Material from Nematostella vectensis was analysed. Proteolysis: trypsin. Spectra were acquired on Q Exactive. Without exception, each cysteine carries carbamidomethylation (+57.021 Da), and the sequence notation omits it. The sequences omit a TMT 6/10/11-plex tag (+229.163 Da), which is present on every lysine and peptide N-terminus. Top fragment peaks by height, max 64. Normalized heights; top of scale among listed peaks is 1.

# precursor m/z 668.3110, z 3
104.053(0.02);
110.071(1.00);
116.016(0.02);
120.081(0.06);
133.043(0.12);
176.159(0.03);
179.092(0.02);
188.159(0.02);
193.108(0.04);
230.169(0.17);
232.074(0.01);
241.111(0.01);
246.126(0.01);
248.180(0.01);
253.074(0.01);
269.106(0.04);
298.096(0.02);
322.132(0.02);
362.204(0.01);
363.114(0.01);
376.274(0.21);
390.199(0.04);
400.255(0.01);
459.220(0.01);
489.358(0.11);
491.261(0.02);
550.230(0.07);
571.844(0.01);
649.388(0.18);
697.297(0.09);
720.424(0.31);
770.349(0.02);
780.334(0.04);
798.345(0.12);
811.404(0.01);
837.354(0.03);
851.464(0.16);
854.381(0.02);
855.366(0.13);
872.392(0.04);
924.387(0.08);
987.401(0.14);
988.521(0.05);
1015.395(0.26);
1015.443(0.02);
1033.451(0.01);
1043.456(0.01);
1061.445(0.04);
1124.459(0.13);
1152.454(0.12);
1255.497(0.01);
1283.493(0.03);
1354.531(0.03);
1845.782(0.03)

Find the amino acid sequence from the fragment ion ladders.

The precursor appears at m/z 668.3110 with charge 3+; its neutral mass is 2001.911 Da.

y ions read from the C-terminal end; the starting point is water plus a proton (19.018):
y1 376.274: +357.256 = K(+229.16)
y2 489.358: +113.084 = L/I
y3 649.388: +160.030 = C(+57.02)
y4 720.424: +71.036 = A
y5 851.464: +131.040 = M
y6 988.521: +137.057 = H
Step from the last y ion to MH+: 1014.40 = a stretch of undetermined residues

b ions: N-terminus first, starting mass one proton (1.007):
b1 390.199: +389.192 = C(+57.02) with the terminal +229.16
b2 550.230: +160.031 = C(+57.02)
b3 697.297: +147.067 = F
b4 798.345: +101.048 = T
b5 855.366: +57.021 = G
b6 1015.395: +160.029 = C(+57.02)
b7 1152.454: +137.059 = H
b8 1283.493: +131.039 = M
b9 1354.531: +71.038 = A
End of the b ladder to MH+ - H2O: 630.38 = a stretch of undetermined residues

Record: peptide CCFTGCHMACLK, matched; mass 2001.912 Da, calculated. Caveat: nothing in these steps tells L from I.

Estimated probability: 99%
Peak annotations: 110.071 -> imm H, 720.424 -> y(4), 1015.395 -> b(6), 376.274 -> y(1), 649.388 -> y(3), 230.169 -> cleaved tag, 851.464 -> y(5), 987.401 -> a(6), 1124.459 -> a(7), 855.366 -> b(5), 1152.454 -> b(7), 798.345 -> b(4), 133.043 -> imm C(cam), 489.358 -> y(2), 697.297 -> b(3), 550.230 -> b(2), 120.081 -> imm F, 988.521 -> y(6), 780.334 -> b(4)-H2O, 390.199 -> b(1), 269.106 -> int. HM, 837.354 -> b(5)-H2O, 1283.493 -> b(8), 1354.531 -> b(9), 104.053 -> imm M, 770.349 -> a(4), 298.096 -> int. CH, 1255.497 -> a(8), 232.074 -> int. AC, 363.114 -> int. MAC, 241.111 -> int. HM-CO, 362.204 -> a(1)